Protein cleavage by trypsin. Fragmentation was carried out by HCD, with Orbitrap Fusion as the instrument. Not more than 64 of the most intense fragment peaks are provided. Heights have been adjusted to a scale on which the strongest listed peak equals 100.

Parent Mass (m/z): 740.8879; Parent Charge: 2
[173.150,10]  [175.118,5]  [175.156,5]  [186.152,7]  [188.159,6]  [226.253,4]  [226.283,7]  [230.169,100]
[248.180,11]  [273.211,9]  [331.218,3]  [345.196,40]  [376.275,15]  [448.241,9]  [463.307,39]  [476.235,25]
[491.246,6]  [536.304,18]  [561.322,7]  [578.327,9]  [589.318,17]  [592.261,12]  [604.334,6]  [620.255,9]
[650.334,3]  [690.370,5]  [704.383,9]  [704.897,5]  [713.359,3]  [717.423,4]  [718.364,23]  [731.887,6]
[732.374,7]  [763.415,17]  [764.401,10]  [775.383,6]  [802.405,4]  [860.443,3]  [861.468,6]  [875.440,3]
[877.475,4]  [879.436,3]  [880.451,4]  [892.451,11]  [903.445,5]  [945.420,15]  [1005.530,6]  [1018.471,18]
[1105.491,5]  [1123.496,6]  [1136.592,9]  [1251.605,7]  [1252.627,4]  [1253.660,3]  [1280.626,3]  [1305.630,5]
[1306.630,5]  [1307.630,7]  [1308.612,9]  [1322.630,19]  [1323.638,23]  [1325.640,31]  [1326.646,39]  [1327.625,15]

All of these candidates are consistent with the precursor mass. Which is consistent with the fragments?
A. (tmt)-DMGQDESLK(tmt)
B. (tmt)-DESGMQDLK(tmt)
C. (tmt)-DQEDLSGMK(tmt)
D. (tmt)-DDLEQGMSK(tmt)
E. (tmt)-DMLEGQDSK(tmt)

E, that is, (tmt)-DMLEGQDSK(tmt). b and y ions matched: 6 for A, 4 for B, 4 for C, 6 for D and 15 for E.

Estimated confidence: 99%
Annotation: 376.275 y1+, 463.307 y2+, 578.327 y3+, 763.415 y5+, 892.451 y6+, 1005.530 y7+, 1136.592 y8+, 345.196 b1+, 476.235 b2+, 589.318 b3+, 718.364 b4+, 775.383 b5+, 903.445 b6+, 1018.471 b7+, 1105.491 b8+, 875.440 y6-NH3+, 448.241 a2+, 561.322 a3+, 690.370 a4+, 731.887 prec-H2O++, 732.374 prec-NH3++, 230.169 intact tag